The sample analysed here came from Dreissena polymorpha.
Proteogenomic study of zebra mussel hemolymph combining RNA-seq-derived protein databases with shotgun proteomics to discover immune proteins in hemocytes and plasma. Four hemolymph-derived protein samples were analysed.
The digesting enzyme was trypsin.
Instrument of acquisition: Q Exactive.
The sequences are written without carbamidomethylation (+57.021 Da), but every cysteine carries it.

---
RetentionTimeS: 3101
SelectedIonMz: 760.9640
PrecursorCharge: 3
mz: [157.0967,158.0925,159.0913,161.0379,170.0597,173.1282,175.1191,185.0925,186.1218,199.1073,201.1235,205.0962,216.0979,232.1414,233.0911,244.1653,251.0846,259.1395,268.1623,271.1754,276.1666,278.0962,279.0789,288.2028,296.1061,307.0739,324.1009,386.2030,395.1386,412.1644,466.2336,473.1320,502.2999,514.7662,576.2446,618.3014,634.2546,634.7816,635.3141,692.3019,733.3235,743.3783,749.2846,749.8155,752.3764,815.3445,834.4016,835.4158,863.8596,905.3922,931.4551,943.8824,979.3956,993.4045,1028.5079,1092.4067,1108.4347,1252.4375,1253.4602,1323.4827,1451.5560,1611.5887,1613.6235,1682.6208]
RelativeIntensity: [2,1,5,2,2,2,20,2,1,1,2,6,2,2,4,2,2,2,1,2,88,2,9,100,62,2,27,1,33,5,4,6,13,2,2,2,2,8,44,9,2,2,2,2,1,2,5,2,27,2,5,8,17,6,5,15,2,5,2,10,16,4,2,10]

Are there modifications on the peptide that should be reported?
No reportable modification.

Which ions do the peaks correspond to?
y1 +R = 175.1191 | y2 +T = 276.1666 | y5 +PFD = 635.3141 | y11++ = 692.3019 | y12++ +D = 749.8155 | y14++ +PM = 863.8596 | y15++ +C = 943.8824 | y16++ +A = 979.3956 | b2 +CY = 324.1009 | b3 +A = 395.1386 | y1-NH3 = 158.0925 | y2-NH3 = 259.1395 | a2 = 296.1061

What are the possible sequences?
{"CYACPMDDTTCRDPFDTR": "99%"}

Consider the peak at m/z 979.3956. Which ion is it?
You are looking at y16++ at m/z 979.3956, which corresponds to the last 16 residues (ACPMDDTTCRDPFDTR), charge 2+.

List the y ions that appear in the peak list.
y1, y2, y5, y11, y12, y14, y15 and y16.

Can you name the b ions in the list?
b2 and b3.

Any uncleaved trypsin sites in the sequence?
Missed cleavages: 1; C-terminal to R12.